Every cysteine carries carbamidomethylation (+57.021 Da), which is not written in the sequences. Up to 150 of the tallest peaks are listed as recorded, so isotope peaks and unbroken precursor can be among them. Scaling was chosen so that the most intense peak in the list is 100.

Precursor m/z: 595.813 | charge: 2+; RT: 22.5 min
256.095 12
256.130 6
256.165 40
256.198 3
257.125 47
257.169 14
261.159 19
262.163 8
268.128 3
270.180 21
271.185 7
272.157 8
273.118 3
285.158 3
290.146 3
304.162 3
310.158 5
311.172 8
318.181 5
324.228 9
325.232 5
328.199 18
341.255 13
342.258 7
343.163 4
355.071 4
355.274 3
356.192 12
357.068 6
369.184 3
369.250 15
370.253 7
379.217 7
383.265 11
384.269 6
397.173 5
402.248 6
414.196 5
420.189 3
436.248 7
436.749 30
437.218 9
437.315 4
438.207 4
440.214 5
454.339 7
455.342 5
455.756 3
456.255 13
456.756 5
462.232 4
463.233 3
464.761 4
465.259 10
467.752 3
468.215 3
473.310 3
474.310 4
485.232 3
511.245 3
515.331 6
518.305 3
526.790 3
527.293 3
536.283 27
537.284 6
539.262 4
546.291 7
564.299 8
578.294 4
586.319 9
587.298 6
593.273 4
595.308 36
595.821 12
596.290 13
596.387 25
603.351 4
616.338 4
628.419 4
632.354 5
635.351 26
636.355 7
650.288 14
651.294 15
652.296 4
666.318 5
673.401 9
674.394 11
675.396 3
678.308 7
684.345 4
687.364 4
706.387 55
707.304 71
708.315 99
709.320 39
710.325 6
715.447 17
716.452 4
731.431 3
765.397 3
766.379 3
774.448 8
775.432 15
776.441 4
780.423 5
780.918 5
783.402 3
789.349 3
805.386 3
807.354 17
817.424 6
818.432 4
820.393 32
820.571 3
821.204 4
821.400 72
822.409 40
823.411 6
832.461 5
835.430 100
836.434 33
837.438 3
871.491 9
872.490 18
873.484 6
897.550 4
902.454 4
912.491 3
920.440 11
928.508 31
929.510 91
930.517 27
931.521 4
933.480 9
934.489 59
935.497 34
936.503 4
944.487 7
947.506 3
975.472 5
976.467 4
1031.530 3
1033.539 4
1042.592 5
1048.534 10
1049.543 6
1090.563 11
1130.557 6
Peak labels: 290.146 -> y2 +DR, 437.218 -> y3 +F, 536.283 -> y4 +V, 635.351 -> y5 +V, 318.181 -> y5++, 706.387 -> y6 +A, 835.430 -> y7 +E, 934.489 -> y8 +V, 467.752 -> y8++, 1048.534 -> y9 +N, 257.125 -> b3 +AAN, 356.192 -> b4 +V, 485.232 -> b5 +E, 273.118 -> y2-NH3, 420.189 -> y3-NH3, 817.424 -> y7-H2O, 1031.530 -> y9-NH3, 468.215 -> b5-NH3, 328.199 -> a4, 587.298 -> parent-NH3++, 270.180 -> int(AVV), 285.158 -> int(ANV), 343.163 -> int(NVE), 414.196 -> int(ANVE), 271.185 -> int(AVV) iso1, 537.284 -> y4 iso1, 636.355 -> y5 iso1, 818.432 -> y7-H2O iso1, 836.434 -> y7 iso1, 837.438 -> y7 iso2, 935.497 -> y8 iso1, 936.503 -> y8 iso2, 1049.543 -> y9 iso1
Best hit: AANVEAVVFDR
Confidence: very strong, 99%
PTMs: none
Chemical formula: C52H83N15O17
Matched intensity: 29%
Bonds covered: 8 of 10
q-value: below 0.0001
Further peaks fit a co-eluting peptide: VGVLLGGMSAER (2+, m/z 594.82): 256.165 -> b3, 304.162 -> y2, 369.250 -> b4, 462.232 -> y4, 593.273 -> y5, 650.288 -> y6, 820.393 -> y8, 933.480 -> y9

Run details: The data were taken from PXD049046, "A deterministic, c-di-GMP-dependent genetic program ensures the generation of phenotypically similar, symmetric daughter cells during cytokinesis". The biological source of the sample is Myxococcus xanthus. The sample: material: cells; treatment: biotin 100 µM and cephalexin 35 µg/ml; time: 4 h; medium: 1% CTT liquid medium; extract: streptavidin enrichment of biotinylated proteins, on-bead tryptic digest. Cleaved with trypsin. MS instrument: Orbitrap Exploris 480 | fragmentation: HCD.